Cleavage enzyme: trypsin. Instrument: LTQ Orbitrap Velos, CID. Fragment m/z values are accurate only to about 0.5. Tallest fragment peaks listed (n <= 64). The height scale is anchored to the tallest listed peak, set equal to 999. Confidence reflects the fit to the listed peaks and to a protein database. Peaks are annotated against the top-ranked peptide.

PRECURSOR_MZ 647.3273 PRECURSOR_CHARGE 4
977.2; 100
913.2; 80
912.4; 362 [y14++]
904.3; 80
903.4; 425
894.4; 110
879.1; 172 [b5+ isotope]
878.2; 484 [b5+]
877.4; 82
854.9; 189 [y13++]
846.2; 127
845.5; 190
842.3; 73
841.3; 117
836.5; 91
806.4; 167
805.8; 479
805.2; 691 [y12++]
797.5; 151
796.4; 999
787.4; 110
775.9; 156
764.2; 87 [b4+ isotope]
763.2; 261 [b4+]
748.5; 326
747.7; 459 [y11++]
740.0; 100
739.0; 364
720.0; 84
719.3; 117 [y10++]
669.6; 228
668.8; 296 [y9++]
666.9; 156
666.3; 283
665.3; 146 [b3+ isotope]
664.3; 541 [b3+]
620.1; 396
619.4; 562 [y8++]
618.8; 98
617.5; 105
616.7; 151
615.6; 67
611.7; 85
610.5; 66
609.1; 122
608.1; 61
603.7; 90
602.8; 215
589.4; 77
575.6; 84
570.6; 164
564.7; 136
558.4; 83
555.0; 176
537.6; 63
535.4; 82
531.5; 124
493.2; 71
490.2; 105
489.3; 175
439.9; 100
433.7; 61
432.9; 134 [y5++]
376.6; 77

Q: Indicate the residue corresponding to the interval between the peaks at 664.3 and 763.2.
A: Observed 98.9, residue mass 99.1, matched to valine (V).

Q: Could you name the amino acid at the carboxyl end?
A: Arginine, R.

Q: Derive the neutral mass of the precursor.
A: 2585.280 Da, found by subtracting 1.00728 from the m/z and multiplying the difference by 4.

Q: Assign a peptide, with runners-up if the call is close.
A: (+304.21)-DDEVDVDGTVEEDLGK(+304.21)SR, near certain, 99%

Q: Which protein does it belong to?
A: Endoplasmin (Hsp90b1, Q66HD0, Rattus norvegicus), residues 22 to 39 (shared; other genes: 1).